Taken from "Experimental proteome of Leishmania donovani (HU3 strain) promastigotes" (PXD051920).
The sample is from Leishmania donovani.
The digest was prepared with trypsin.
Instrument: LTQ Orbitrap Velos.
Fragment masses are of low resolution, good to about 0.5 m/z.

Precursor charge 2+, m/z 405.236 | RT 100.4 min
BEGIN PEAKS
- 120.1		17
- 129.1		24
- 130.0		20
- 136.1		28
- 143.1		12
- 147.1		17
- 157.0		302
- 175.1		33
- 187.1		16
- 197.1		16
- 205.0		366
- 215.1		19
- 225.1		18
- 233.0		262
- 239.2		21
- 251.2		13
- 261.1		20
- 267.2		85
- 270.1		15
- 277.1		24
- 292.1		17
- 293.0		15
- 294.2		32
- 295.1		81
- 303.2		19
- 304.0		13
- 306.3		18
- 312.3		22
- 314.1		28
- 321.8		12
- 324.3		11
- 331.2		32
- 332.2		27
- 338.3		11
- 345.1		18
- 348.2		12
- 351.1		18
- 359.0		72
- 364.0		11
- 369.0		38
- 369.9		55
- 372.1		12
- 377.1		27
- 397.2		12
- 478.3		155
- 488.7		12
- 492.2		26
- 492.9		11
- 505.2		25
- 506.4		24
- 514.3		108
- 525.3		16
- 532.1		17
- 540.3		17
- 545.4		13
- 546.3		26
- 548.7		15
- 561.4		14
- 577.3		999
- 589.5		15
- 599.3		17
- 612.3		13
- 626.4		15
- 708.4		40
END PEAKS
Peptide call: TMVAIFK 0.99
Modified residues: none
Elemental formula: C38H64N8O9S
Calculated mass: 808.4517 Da
Explained intensity: 55%
Bonds covered: 4 of 6
Measured neutral mass: 808.457 Da
Peak assignments:
577.3,y5+
205.0,a2+
233.0,b2+
478.3,y4+
708.4,y6+
294.2,y2+
314.1,b3-H2O+
277.1,y2-NH3+
129.1,y1-H2O+